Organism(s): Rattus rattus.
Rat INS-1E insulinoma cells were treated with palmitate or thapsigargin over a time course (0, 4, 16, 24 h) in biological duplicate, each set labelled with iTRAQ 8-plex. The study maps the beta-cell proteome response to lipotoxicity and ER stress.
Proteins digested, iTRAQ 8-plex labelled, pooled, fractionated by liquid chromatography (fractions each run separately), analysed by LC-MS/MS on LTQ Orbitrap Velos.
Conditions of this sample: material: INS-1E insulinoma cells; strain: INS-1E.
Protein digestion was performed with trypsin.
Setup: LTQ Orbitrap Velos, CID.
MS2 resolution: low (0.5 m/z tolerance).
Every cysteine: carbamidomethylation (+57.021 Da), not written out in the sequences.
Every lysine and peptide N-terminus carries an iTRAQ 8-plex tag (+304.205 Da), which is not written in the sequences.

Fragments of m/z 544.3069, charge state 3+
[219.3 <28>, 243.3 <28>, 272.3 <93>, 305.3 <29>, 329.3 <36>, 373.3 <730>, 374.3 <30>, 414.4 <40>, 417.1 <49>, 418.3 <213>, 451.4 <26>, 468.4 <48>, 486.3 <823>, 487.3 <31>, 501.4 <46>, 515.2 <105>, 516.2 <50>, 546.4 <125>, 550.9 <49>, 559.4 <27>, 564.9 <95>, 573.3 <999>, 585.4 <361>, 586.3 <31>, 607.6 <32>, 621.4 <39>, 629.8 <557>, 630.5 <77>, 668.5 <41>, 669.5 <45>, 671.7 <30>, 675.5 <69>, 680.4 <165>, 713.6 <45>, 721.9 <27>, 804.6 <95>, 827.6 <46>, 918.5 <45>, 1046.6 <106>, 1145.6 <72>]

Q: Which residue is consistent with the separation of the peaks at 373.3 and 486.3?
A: Difference 113.0, in line with leucine or isoleucine (L/I) (residue mass 113.1).

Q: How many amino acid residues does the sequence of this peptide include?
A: Number of residues: 11.

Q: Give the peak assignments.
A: 272.3 is y2; 373.3 is y3; 486.3 is y4; 585.4 is y5; 713.6 is y6; 827.6 is y7; 414.4 is y7^2+; 607.6 is y10^2+; 418.3 is b1; 546.4 is b2; 675.5 is b3; 804.6 is b4; 918.5 is b5; 1046.6 is b6; 1145.6 is b7; 573.3 is b7^2+; 629.8 is b8^2+; 680.4 is b9^2+; 468.4 is y4-H2O; 515.2 is b6-H2O^2+; 374.3 is y3 isotope; 487.3 is y4 isotope; 586.3 is y5 isotope

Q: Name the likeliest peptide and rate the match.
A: LQEENQVITPR, firm, 99%

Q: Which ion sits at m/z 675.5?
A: That peak, m/z 675.5, is b3: the first 3 residues (LQE), charge 1+.

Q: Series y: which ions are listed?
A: y2, y3, y4, y5, y6, y7 and y10.

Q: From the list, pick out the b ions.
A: b1, b2, b3, b4, b5, b6, b7, b8 and b9.

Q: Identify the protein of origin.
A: Villin-1 (Vil1, A6JVU7, Rattus norvegicus), residues 610 to 620.